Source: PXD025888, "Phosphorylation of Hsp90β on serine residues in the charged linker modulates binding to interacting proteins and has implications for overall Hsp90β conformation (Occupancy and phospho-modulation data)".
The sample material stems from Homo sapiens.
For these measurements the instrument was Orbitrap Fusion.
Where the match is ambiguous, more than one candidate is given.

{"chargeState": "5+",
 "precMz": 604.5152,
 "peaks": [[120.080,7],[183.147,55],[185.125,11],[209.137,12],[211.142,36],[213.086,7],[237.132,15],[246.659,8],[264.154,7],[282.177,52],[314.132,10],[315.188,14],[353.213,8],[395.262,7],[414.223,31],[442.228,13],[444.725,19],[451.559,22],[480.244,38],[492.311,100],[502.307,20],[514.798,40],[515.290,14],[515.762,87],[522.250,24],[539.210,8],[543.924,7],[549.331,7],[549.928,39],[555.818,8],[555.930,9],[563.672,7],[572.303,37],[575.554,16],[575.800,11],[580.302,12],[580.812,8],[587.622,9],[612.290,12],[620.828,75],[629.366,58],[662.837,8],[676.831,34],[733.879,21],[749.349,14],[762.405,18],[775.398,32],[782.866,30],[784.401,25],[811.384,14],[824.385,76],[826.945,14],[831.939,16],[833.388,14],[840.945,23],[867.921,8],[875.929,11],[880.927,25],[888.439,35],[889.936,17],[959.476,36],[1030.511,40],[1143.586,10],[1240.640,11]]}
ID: HVVR[Label:13C(6)15N(4)]PPPR[Label:13C(6)15N(4)]S[Phospho]PEPDTLPLAAGSDHPLPR[Label:13C(6)15N(4)]
Confidence: 0.99
Modifications: a heavy SILAC label on R4, a heavy SILAC label on R8, phosphorylation on S9 and a heavy SILAC label on R27
Chemical formula: C111[13C]18H207N28[15N]12O40P
Mass error: +0.6 ppm
Bond coverage: 15 of 26
Protein match: F-box/LRR-repeat protein 19 (FBXL19, Q6PCT2)
Protein positions: 400-426
Precursor neutral mass: 3017.540 Da
Order taken from the database: H1-V2, V3-R4, P5-E11, P12-D13, G20-D22
Fragment assignments: 492.311 (y4) | 515.762 (y10(2+)) | 824.385 (b14-H2O(2+)) | 620.828 (y12(2+)) | 629.366 (y5) | 183.147 (LP-CO internal) | 282.177 (y2) | 1030.511 (y10) | 514.798 (b9-H3PO4(2+)) | 480.244 (y9(2+)) | 572.303 (y11(2+)) | 959.476 (y9) | 211.142 (LP internal) | 888.439 (y8) | 676.831 (b11(2+)) | 414.223 (y12(3+)) | 782.866 (b13(2+)) | 880.927 (b15-H2O(2+)) | 784.401 (b14-H3PO4(2+)) | 522.250 (b13(3+)) | 840.945 (b15-H3PO4(2+)) | 451.559 (b11(3+)) | 733.879 (b13-H3PO4(2+)) | 502.307 (b4) | 444.725 (y8(2+)) | 889.936 (b15(2+)) | 237.132 (b2) | 833.388 (b14(2+)) | 315.188 (y5(2+)) | 209.137 (a2) | 185.125 (y1) | 1240.640 (y12) | 1143.586 (y11) | 314.132 (PDT internal) | 555.930 (b14(3+)) | 353.213 (PLAA internal) | 246.659 (y4(2+)) | 395.262 (y3) | 213.086 (PD internal)